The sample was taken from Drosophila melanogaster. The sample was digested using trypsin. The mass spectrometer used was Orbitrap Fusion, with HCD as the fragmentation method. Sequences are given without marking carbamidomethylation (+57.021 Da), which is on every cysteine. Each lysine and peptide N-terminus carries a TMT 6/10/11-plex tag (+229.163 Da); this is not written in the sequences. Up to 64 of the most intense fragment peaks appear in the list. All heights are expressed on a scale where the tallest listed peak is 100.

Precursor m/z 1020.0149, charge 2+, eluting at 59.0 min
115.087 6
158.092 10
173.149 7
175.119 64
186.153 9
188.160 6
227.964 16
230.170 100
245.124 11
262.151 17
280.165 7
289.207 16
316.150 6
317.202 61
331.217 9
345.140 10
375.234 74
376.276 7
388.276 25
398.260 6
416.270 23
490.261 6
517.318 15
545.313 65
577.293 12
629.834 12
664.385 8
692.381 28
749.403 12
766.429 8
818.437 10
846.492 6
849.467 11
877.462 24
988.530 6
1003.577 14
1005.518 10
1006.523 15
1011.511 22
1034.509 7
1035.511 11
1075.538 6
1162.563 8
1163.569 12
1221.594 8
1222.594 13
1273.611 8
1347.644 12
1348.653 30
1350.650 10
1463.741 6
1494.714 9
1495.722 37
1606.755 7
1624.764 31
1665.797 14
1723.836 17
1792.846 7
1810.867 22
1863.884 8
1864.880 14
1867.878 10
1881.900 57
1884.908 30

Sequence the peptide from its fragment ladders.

The neutral mass is 2038.015 Da for the 2+ precursor at m/z 1020.0149.

y series | from C-terminus | start H2O + H+ (19.018):
y1 175.119: +156.101 = R
y2 262.151: +87.032 = S
y3 375.234: +113.083 = L/I
y4 490.261: +115.027 = D
y5 577.293: +87.032 = S
y7 818.437: +241.144 = a gap that could be L/I + Q
y9 1034.509: +216.072 = a gap that could be D + T, or E + S
y10 1162.563: +128.054 = Q
y12 1347.644: +185.081 = a gap that could be A + N, or G + Q
y13 1494.714: +147.070 = F
What is left from the last y ion to MH+: 544.31 = an unread stretch

For the b series, read from the N-terminus and start from a proton (1.007):
b1 317.202: +316.195 = S with the terminal +229.16
b2 416.270: +99.068 = V
b3 545.313: +129.043 = E
b4 692.381: +147.068 = F
b5 749.403: +57.022 = G
b6 877.462: +128.059 = Q
b7 1005.518: +128.056 = Q
b9 1221.594: +216.076 = a gap that could be D + T, or E + S

That gives SVEFGQQ{216.076}{241.144}SDLSR; these steps do not settle the rest. Any L could be I.

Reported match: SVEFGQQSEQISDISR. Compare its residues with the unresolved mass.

Gap 216.076 -> SE (216.075)
Gap 241.144 -> QI (241.143)
Its calculated mass is 2038.017 Da, and the precursor gives 2038.015.

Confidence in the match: 99%
Peak identities: tag ion = 230.170 | y(3) = 375.234 | b(3) = 545.313 | y(1) = 175.119 | b(1) = 317.202 | b(4) = 692.381 | a(2) = 388.276 | b(6) = 877.462 | b(2) = 416.270 | y(2) = 262.151 | a(1) = 289.207 | a(3) = 517.318 | y(5) = 577.293 | b(5) = 749.403 | y(12) = 1347.644 | a(6) = 849.467 | y(2)-NH3 = 245.124 | QSE internal = 345.140 | b(7) = 1005.518 | y(7) = 818.437 | y(1)-NH3 = 158.092 | y(13) = 1494.714 | a(4) = 664.385 | b(9) = 1221.594 | y(11)-NH3 = 1273.611 | y(10) = 1162.563 | y(9) = 1034.509 | y(4) = 490.261 | ISD internal = 316.150 | b(2)-H2O = 398.260